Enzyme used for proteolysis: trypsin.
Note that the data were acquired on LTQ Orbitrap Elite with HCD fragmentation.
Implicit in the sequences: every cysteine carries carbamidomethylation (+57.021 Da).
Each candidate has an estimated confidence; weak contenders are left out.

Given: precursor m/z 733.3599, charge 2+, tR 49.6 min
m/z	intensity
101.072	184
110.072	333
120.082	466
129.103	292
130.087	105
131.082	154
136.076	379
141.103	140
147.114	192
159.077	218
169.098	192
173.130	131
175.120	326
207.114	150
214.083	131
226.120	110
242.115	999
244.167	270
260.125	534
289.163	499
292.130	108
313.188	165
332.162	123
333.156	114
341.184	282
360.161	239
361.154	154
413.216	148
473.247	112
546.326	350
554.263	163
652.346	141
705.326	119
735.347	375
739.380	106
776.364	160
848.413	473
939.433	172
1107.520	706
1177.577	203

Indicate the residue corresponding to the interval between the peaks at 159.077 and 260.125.
A residue mass of 101.048, that of threonine (T), matches the observed gap of 101.048.

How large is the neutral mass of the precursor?
Result 1464.705 Da; calc: (m/z − 1.00728) × 2.

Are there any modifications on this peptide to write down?
No reportable modification.

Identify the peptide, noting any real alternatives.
{"SATVPAYAAECTPK": "high"}

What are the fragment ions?
mz,ion
129.103,y1-H2O
130.087,y1-NH3
131.082,a2
136.076,immonium Y
141.103,int(PA-CO)
147.114,y1
159.077,b2
169.098,int(PA)
242.115,b3-H2O
244.167,y2
260.125,b3
332.162,int(PAY)
341.184,b4-H2O
554.263,y10^2+
705.326,y6
776.364,y7
939.433,y8
1107.520,y10